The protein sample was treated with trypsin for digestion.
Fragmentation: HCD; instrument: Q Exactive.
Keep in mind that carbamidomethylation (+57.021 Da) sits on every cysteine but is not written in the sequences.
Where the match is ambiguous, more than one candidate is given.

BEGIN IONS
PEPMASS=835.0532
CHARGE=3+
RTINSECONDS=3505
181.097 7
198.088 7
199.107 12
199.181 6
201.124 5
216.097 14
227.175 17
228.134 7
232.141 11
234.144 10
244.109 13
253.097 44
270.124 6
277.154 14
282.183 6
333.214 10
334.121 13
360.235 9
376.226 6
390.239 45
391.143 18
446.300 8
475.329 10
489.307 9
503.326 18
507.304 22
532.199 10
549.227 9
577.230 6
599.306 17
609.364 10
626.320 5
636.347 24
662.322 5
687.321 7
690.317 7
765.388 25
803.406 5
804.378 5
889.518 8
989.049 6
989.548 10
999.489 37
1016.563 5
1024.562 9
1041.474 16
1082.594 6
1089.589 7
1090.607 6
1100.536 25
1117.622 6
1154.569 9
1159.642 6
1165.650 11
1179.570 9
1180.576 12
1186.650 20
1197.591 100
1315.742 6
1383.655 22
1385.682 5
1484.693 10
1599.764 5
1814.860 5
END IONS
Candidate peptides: no peptide assigned
Observed mass: 2502.138 Da